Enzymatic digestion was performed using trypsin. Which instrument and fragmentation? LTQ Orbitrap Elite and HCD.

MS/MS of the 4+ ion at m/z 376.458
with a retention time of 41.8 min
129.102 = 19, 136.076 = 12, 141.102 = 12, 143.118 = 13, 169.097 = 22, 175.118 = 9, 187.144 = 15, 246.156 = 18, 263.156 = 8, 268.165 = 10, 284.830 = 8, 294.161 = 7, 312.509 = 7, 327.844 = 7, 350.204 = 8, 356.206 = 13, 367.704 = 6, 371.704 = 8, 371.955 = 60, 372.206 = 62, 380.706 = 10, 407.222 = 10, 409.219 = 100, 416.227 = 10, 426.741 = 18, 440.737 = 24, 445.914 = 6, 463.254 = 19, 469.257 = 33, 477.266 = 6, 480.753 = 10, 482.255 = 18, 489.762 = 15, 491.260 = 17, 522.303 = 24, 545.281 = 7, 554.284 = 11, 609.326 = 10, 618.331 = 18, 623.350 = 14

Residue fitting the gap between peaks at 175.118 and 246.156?
Gap of 71.038 observed, consistent with residue mass 71.037 for alanine (A).

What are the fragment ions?
136.076: immonium Y
141.102: a2
169.097: b2
175.118: y1
246.156: y2
263.156: b5++
268.165: b3
294.161: b8+++
327.844: b9+++
371.704: y6-H2O++
371.955: parent-H2O++++
372.206: b7++
380.706: y6++
407.222: y7-H2O++
409.219: y3
416.227: y7++
440.737: b8++
469.257: y12+++
480.753: y8-H2O++
482.255: b9-H2O++
489.762: y8++
491.260: b9++
522.303: y4
545.281: y9-H2O++
554.284: y9++
609.326: y10-H2O++
618.331: y10++
623.350: y5

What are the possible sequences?
PAVKEFAHTLYAR (very high)

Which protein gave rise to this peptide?
Pre-mRNA-splicing factor ATP-dependent RNA helicase-like protein cdc28 (cdc28, Q10752), residues 53 to 65.